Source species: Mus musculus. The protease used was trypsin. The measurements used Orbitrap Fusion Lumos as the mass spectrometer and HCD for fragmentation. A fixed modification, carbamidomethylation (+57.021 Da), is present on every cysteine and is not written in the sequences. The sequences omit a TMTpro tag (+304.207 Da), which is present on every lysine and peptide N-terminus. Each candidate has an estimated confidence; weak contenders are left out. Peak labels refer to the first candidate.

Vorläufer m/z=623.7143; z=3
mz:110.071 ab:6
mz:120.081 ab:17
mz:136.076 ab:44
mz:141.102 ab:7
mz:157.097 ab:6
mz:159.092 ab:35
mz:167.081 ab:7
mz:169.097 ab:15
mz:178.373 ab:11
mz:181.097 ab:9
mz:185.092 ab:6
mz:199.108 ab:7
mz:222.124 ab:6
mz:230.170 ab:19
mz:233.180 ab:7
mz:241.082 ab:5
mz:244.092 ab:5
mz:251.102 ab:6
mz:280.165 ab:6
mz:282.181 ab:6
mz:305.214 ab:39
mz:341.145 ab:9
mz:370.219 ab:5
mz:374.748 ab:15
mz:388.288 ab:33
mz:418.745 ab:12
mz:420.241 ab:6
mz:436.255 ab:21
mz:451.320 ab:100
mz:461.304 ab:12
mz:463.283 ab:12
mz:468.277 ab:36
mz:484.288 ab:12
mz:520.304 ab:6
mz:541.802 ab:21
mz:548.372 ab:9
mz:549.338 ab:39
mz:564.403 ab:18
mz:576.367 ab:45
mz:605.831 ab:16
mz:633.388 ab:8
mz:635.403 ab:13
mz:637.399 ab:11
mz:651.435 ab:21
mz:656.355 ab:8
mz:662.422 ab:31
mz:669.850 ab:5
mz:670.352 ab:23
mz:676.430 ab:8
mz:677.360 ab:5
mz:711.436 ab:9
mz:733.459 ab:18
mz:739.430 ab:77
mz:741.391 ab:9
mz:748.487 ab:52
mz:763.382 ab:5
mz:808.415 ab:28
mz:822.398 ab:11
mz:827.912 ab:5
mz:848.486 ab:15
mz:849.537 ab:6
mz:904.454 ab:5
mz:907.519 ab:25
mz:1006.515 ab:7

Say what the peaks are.
136.076 (imm(Y)) | 282.181 (internal PAL) | 305.214 (whole tag) | 374.748 (y4^2+) | 451.320 (y1) | 463.283 (b2) | 548.372 (a3) | 564.403 (y2) | 576.367 (b3) | 651.435 (y3) | 711.436 (a4) | 739.430 (b4) | 748.487 (y4) | 849.537 (y5) | 907.519 (b6)

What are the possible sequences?
#1 SALYPALTPSIK	99%

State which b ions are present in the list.
b2, b3, b4 and b6.

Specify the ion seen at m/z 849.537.
Peak at m/z 849.537, assigned y5: the last 5 residues (TPSIK), charge 1+.

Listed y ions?
y1, y2, y3, y4 and y5.